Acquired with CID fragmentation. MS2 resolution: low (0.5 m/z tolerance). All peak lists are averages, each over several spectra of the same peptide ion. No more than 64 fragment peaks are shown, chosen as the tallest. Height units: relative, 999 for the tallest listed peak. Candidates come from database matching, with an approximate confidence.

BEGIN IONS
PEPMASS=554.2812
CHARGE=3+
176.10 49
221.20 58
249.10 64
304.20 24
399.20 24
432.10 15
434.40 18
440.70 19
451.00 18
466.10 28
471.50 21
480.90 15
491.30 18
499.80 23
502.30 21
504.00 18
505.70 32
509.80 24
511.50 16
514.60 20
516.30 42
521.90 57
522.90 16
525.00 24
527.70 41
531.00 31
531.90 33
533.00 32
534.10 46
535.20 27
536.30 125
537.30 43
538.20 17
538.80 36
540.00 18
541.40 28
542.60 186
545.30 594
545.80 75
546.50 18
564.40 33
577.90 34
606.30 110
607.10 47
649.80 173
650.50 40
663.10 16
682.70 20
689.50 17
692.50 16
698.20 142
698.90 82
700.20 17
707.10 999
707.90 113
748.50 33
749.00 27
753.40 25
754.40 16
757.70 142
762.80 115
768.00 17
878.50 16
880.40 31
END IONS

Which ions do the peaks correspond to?
753.40  y6
577.90  y10²⁺
606.30  y11²⁺
649.80  y12²⁺
707.10  y13²⁺
249.10  b2
221.20  a2
698.20  y13-H2O²⁺ or y13-NH3²⁺
757.70  y14²⁺ or b14²⁺

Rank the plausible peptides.
FTNSGSSLNNEILHK (0.99)

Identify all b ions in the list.
b2.

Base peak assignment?
The signal at m/z 707.10 is annotated y13²⁺: the last 13 residues (NSGSSLNNEILHK), charge 2+.